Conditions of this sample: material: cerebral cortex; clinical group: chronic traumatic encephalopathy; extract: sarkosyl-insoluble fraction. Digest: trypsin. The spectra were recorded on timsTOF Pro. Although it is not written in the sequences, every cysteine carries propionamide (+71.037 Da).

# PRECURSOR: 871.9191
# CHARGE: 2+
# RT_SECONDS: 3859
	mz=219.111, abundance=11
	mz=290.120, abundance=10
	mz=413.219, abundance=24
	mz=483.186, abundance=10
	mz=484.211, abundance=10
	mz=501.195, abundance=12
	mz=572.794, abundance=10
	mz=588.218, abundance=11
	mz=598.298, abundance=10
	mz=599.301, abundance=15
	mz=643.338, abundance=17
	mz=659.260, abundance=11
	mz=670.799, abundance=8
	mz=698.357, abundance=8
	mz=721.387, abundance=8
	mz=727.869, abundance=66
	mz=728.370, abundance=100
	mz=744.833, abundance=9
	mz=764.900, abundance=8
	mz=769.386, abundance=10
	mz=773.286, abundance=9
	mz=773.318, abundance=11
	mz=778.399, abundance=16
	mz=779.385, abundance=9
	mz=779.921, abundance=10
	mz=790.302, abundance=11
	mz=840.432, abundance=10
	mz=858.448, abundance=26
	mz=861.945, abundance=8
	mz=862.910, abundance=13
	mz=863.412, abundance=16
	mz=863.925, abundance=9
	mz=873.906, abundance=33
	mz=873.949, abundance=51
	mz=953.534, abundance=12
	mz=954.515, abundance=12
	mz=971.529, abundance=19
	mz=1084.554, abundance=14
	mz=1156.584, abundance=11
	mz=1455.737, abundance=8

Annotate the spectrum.
413.219 y3 | 599.301 y4 | 840.432 y6 | 953.534 y7 | 1084.554 y8 | 501.195 b5 | 588.218 b6 | 659.260 b7 | 790.302 b8 | 483.186 b5-H2O | 773.286 b8-NH3 | 862.910 precursor-H2O++ | 863.412 precursor-NH3++

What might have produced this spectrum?
PSDNSSAMLLQWHEK [99%]

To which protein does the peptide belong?
Actin-related protein 2/3 complex subunit 5 (ARPC5, O15511), residues 117 to 131.